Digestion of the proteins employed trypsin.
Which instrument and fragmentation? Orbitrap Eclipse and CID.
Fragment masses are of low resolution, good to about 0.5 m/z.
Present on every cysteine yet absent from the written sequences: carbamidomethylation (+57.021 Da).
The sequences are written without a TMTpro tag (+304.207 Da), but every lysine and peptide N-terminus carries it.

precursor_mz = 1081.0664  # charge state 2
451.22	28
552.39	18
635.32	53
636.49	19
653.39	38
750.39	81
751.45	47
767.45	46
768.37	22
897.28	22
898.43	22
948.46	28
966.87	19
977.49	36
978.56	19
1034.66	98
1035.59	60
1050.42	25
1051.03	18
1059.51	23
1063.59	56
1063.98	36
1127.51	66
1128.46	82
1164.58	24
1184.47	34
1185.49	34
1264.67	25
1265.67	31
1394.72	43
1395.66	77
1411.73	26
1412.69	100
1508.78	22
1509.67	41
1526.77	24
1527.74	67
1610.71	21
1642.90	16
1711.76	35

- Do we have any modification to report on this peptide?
  The answer is no.

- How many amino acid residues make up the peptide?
  Its length is 15 residues.

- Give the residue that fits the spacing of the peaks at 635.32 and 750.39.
  The two peaks differ by 115.07; this matches aspartate (D), residue mass 115.03.

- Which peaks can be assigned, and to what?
  451.22 = y1 +K | 552.39 = y2 +T | 653.39 = y3 +T | 767.45 = y4 +N | 977.49 = y6 +PL | 1034.66 = y7 +G | 1264.67 = y9 +TE | 1411.73 = y10 +F | 1526.77 = y11 +D | 635.32 = b4 | 750.39 = b5 +D | 897.28 = b6 +F | 1127.51 = b8 +TE | 1184.47 = b9 +G | 1394.72 = b11 +PL | 1508.78 = b12 or y11-H2O | 636.49 = b4 isotope | 751.45 = b5 isotope | 768.37 = y4 isotope | 978.56 = y6 isotope | 1035.59 = y7 isotope

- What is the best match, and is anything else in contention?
  GGTDDFTEGPLNTTK
P(correct): 0.99
Next best: nothing close

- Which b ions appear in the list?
  b4, b5, b6, b8, b9 and b11.